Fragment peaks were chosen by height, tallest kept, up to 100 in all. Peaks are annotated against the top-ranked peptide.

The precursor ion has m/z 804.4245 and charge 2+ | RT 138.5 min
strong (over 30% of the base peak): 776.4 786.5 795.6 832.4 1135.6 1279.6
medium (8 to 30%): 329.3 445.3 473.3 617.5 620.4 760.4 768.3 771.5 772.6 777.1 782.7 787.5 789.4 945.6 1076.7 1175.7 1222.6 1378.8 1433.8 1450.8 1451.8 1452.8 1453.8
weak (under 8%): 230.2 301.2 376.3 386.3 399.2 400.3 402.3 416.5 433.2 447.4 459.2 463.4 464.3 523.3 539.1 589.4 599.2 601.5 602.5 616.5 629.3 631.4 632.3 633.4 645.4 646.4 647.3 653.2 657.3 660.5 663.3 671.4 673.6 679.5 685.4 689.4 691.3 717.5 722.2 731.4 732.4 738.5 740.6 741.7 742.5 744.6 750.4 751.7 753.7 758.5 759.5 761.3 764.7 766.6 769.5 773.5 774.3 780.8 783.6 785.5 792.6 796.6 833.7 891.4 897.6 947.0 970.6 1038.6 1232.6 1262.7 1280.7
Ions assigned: 433.2 is y4 | 663.3 is y6 +MV | 776.4 is y7 +L | 891.4 is y8 +D | 1038.6 is y9 +F | 1135.6 is y10 +P | 1222.6 is y11 +S | 1279.6 is y12 +G | 329.3 is b1 +(+229.16)-V | 386.3 is b2 +G | 473.3 is b3 +S | 717.5 is b5 +PF | 832.4 is b6 +D | 945.6 is b7 +L | 1076.7 is b8 +M | 1175.7 is b9 +V | 1433.8 is b12 +SGN | 645.4 is y6-H2O | 646.4 is y6-NH3 | 758.5 is y7-H2O | 301.2 is a1 | 445.3 is a3 | 689.4 is a5 | 795.6 is p-H2O++ | 1280.7 is y12 M+1
Potential peptides: {"(+229.16)-VGSPFDLMVSGNR": "99%"}
Mods: a TMT 6/10/11-plex tag on the N-terminus
Formula: C67[13C]4H115N18[15N]O21S
Calculated mass: 1606.8340 Da
Error: +0.3 ppm
Intensity explained: 49%
Bonds covered: 10 of 12
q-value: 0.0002
From protein: CD109 antigen (Cd109, Q8R422)
Protein positions: 481-493
Observed mass: 1606.834 Da
Order taken from the database: S10-N12

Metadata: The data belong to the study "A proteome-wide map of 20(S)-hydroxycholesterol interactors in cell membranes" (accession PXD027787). This one is from Mus musculus. Experimental condition: strain: NIH3T3; material: cell lysate; extract: biotinylated 20(S)-hydroxycholesterol probe pulldown; method: TMT6plex labelling, real-time search. The protease used was trypsin. Dissociation method: CID. Fragment masses are of low resolution, good to about 0.5 m/z.